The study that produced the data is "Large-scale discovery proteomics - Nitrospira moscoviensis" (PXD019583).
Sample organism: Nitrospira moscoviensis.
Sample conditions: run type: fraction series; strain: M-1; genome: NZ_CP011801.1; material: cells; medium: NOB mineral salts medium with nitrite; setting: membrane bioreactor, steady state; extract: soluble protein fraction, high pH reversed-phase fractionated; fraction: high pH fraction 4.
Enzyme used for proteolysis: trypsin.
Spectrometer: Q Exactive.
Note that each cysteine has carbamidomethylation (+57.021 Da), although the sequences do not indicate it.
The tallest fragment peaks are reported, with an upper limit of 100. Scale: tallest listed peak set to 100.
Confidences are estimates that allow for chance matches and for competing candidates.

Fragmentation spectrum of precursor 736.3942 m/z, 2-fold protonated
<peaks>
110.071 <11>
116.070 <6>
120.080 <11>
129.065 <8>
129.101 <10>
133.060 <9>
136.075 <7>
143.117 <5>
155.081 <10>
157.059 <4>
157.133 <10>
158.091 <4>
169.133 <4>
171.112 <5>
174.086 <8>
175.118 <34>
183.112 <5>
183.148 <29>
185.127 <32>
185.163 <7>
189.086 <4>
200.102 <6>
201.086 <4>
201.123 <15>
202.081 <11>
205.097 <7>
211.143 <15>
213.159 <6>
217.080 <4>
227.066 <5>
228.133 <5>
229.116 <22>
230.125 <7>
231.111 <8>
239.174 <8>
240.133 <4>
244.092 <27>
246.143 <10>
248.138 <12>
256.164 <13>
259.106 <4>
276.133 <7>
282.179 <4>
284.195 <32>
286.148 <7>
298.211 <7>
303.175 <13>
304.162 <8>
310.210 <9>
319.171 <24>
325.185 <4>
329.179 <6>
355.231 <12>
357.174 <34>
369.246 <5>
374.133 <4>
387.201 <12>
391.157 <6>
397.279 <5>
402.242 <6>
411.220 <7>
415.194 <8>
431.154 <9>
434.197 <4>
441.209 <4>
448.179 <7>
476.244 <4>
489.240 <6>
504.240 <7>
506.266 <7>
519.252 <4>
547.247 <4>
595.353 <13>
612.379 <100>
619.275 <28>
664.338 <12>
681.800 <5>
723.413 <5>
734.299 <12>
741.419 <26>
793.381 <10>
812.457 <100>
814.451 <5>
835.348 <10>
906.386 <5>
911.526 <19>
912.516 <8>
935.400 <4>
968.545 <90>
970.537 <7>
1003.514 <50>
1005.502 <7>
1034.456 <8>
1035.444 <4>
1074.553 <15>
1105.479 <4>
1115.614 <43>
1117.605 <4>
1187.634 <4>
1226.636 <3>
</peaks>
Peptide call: IDQFGVAEPLVQR
Confidence in the match: confident, 99%
Modifications: none
Molecular formula: C66H106N18O20
Theoretical neutral mass: 1470.7831 Da
Mass error: -6.3 ppm
Share of listed intensity explained: 56%
Protein match: Protein translocase subunit SecD (secD, A0A0K2GGE0)
Residues: 164-176
Precursor neutral mass: 1470.774 Da
Residues the ladder does not order: I1-D2, P9-L10
Fragment ions:
- Imm-F, 120.080
- internal VA-CO, 143.117
- y1-NH3+, 158.091
- internal VA, 171.112
- y1+, 175.118
- internal PL-CO, 183.148
- internal LV-CO, 185.163
- internal AE, 201.086
- a2+, 201.123
- internal FG, 205.097
- internal PL, 211.143
- internal LV, 213.159
- internal VQ, 228.133
- b2+, 229.116
- internal DQ, 244.092
- internal QF-CO, 248.138
- internal QF, 276.133
- y2-NH3+, 286.148
- y2+, 303.175
- internal FGV, 304.162
- internal PLV, 310.210
- a3+, 329.179
- b3+, 357.174
- internal DQF, 391.157
- y3+, 402.242
- internal AEPL, 411.220
- internal DQFG, 448.179
- a4+, 476.244
- b4+, 504.240
- y5-NH3+, 595.353
- y5+, 612.379
- y6-H2O+, 723.413
- y6+, 741.419
- y7+, 812.457
- y8+, 911.526
- y9+, 968.545
- y10+, 1115.614
- y11-NH3+, 1226.636